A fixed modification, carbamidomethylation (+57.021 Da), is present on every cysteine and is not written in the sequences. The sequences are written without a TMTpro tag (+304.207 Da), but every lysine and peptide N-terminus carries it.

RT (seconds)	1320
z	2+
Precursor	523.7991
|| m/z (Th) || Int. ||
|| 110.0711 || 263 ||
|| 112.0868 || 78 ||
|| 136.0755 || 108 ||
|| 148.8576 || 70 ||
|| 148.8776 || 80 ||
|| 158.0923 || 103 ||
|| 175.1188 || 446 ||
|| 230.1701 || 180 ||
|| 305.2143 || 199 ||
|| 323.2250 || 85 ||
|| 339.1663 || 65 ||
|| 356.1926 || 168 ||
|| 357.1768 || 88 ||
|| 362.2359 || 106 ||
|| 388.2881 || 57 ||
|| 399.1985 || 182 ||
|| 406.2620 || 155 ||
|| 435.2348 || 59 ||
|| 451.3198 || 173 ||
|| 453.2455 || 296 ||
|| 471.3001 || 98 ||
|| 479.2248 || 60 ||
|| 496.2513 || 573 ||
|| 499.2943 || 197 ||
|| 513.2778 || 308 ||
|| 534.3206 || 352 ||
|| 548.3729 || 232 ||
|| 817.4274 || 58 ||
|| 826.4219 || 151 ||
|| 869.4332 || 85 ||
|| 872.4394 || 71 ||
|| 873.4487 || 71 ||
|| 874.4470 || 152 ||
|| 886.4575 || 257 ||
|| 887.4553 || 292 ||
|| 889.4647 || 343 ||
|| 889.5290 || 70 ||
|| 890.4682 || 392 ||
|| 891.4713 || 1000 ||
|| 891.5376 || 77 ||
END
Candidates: {"TQPPGSR": "85%"}
Modified residues: only the fixed ones
Molecular formula: C38[13C]7H76N12[15N]2O14
Theoretical neutral mass: 1045.5841 Da
Mass error: -0.4 ppm
Observed mass: 1045.584 Da
Residues the ladder does not order: P3-S6
Peaks accounted for: 112.0868 -> R-17 immonium; 158.0923 -> y1-17; 175.1188 -> y1; 305.2143 -> intact tag; 339.1663 -> internal-PPGS; 399.1985 -> y4-17; 406.2620 -> b1; 496.2513 -> y5-17; 513.2778 -> y5; 534.3206 -> b2

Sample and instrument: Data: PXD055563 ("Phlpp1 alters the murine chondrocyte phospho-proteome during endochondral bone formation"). Derived from Mus musculus. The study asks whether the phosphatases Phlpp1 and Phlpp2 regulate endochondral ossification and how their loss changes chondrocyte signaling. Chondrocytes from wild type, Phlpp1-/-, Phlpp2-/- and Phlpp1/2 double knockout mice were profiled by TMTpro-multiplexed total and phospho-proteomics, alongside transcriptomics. Conditions of this sample: material: chondrocytes; extract: total protein (unenriched); fraction: 08. Proteolytic enzyme: trypsin. Instrument | Orbitrap Fusion Lumos.